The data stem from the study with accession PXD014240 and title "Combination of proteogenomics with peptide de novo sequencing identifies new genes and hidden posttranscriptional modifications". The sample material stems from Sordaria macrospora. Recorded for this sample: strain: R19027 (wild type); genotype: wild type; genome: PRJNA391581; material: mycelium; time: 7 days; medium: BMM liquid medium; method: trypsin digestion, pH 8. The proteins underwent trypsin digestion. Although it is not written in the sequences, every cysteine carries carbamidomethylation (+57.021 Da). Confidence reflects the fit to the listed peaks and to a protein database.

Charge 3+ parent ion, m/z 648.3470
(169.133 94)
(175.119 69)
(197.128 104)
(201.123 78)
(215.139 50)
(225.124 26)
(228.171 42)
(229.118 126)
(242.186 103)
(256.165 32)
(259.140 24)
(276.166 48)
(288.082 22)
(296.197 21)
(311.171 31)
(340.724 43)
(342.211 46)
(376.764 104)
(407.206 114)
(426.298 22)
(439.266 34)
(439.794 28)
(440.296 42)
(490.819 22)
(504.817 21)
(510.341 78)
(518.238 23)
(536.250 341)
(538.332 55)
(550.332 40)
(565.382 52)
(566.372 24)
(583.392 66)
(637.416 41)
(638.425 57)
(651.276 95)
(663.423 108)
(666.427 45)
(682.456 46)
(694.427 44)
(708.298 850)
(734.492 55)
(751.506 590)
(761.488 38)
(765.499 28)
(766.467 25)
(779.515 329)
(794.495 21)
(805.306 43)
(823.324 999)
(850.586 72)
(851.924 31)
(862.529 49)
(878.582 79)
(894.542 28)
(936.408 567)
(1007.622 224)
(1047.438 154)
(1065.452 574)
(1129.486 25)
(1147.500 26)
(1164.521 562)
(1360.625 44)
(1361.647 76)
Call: IKVKNPVVELDGDEMTR (confidence 0.99)
Modified residues: none; Elemental formula: C83H143N23O28S; Monoisotopic mass: 1942.0194 Da; Error: -0.1 ppm; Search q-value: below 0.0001; Neutral mass: 1942.019 Da
Fragment ions: 175.119 (y1); 276.166 (y2); 407.206 (y3); 536.250 (y4); 651.276 (y5); 708.298 (y6); 823.324 (y7); 936.408 (y8); 1065.452 (y9); 1164.521 (y10); 242.186 (b2); 583.392 (b5); 340.724 (b6^2+); 779.515 (b7); 878.582 (b8); 439.794 (b8^2+); 1007.622 (b9); 259.140 (y2-17); 518.238 (y4-18); 1047.438 (y9-18); 1147.500 (y10-17); 565.382 (b5-18); 663.423 (b6-17); 850.586 (a8); 169.133 (int PV-28); 197.128 (int PV); 201.123 (int VE-28); 228.171 (int KV); 229.118 (int VE); 288.082 (int DGD); 296.197 (int PVV); 311.171 (int NPV); 342.211 (int VKN); 439.266 (int VKNP)